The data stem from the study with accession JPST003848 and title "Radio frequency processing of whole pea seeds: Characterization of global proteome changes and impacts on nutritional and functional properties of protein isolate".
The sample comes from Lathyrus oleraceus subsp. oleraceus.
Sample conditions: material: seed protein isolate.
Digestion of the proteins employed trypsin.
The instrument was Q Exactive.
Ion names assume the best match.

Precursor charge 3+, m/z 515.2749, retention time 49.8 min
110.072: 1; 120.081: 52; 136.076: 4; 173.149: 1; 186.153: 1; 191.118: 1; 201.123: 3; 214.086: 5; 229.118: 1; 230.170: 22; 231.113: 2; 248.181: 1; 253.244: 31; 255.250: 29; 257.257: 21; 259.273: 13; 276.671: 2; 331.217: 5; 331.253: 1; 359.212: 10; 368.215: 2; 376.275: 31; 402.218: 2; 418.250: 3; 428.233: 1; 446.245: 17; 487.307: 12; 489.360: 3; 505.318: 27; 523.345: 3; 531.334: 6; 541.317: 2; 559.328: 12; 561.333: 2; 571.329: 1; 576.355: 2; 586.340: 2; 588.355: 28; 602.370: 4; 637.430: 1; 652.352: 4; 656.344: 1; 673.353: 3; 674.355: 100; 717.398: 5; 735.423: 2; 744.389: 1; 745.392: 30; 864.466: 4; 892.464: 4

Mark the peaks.
376.275 [y1]; 505.318 [y2]; 652.352 [y3]; 359.212 [b1]; 446.245 [b2]; 559.328 [b3]; 674.355 [b4]; 745.392 [b5]; 892.464 [b6]; 487.307 [y2-H2O]; 588.355 [y3-CH4SO]; 735.423 [y4-CH4SO]; 428.233 [b2-H2O]; 541.317 [b3-H2O]; 656.344 [b4-H2O]; 331.217 [a1]; 418.250 [a2]; 531.334 [a3]; 717.398 [a5]; 864.466 [a6]; 201.123 [int(SL)]; 229.118 [int(LD)]; 120.081 [imm(F)]; 230.170 [tag ion]

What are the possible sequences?
[+229.1629]-ESLDAFM[+15.9949]EK[+229.1629] 99%